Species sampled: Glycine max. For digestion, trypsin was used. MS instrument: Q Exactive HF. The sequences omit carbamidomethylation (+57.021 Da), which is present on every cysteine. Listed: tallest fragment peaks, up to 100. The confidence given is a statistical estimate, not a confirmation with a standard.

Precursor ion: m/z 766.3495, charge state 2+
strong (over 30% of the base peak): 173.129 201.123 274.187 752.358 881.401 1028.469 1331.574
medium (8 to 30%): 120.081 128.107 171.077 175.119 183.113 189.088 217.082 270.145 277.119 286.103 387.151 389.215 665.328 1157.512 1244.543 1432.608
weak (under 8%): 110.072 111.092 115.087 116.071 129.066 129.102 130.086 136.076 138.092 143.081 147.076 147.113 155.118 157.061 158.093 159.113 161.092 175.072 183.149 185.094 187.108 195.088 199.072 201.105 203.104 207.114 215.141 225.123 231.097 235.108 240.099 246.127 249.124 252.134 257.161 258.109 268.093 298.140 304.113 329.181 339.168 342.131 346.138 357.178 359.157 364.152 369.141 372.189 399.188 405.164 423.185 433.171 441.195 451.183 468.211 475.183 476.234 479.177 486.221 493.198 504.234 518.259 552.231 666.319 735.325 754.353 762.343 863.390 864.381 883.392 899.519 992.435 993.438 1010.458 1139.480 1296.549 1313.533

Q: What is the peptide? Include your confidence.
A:
1. VTSSEFESFEDVR: very strong

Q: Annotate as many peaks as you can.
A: {"y2": 274.187, "y8": 1028.469, "a2": 173.129, "y6": 752.358, "y7": 881.401, "y11": 1331.574, "b2": 201.123, "y1": 175.119, "b2-H2O": 183.113, "y10": 1244.543, "y9": 1157.512, "b3-H2O": 270.145, "F immonium": 120.081, "internal SSE-H2O": 286.103, "y5": 665.328, "internal SE": 217.082, "y3": 389.215, "internal EF": 277.119, "internal TS": 189.088, "internal TS-H2O": 171.077, "y4": 518.259, "internal SS-H2O": 157.061, "b4-H2O": 357.178, "internal SE-H2O": 199.072, "internal SSE": 304.113, "internal EF-CO": 249.124, "y7-H2O": 863.390, "internal SS": 175.072, "b5-H2O": 486.221, "internal TSSE": 405.164, "internal SEF-H2O": 346.138, "internal SEF": 364.152, "internal SS-CO": 147.076, "internal SF-CO": 207.114, "internal TS-CO": 161.092, "y2-NH3": 257.161, "y8-H2O": 1010.458, "y1-NH3": 158.093, "internal SSEF": 451.183, "internal SF": 235.108, "b5": 504.234, "y3-NH3": 372.189, "internal SFED": 479.177, "a5": 476.234, "y7-NH3": 864.381, "y6-NH3": 735.325}

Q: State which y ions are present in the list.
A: y1, y2, y3, y4, y5, y6, y7, y8, y9, y10 and y11.

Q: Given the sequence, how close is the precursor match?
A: m/z calculated: 766.3492. Resulting error: +0.4 ppm.